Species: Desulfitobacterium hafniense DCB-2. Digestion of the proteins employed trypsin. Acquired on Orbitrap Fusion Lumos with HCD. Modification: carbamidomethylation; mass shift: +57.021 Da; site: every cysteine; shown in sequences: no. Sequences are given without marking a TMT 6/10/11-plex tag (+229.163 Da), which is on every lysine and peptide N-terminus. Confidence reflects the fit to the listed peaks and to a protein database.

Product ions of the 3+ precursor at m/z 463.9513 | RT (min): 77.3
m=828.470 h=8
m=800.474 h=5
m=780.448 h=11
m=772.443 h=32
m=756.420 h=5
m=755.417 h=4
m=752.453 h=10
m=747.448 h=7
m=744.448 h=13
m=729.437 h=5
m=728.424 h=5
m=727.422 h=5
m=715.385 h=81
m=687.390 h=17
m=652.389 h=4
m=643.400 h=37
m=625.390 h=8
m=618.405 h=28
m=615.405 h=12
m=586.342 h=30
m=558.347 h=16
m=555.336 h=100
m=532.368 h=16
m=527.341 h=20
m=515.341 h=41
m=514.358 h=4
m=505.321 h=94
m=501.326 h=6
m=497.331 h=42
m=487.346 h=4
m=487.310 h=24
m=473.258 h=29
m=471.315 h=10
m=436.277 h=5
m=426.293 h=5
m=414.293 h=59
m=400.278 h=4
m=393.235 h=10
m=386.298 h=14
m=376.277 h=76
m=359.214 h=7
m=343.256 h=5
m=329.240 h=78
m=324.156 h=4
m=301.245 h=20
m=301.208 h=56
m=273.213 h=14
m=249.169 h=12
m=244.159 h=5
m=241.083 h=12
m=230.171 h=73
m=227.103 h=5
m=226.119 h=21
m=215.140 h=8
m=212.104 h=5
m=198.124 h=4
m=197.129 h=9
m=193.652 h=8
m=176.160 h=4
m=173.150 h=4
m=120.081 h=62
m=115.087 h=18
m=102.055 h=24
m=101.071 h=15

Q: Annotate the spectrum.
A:
- 376.28: y1
- 505.32: y2
- 618.41: y3
- 747.45: y4
- 301.21: b1
- 414.29: b2
- 515.34: b3
- 643.40: b4
- 772.44: b5
- 487.31: y2-18
- 244.16: y2-18(2+)
- 729.44: y4-18
- 497.33: b3-18
- 625.39: b4-18
- 755.42: b5-17
- 273.21: a1
- 386.30: a2
- 487.35: a3
- 615.41: a4
- 744.45: a5
- 197.13: int(IT-18)
- 215.14: int(IT)
- 101.07: Q immonium
- 102.06: E immonium
- 230.17: tag ion

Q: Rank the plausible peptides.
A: AITQELEK (0.99)

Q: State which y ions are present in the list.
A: y1, y2, y3 and y4.

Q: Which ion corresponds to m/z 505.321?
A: The annotation at m/z 505.321 is y2, which stands for the last 2 residues (EK), charge 1+.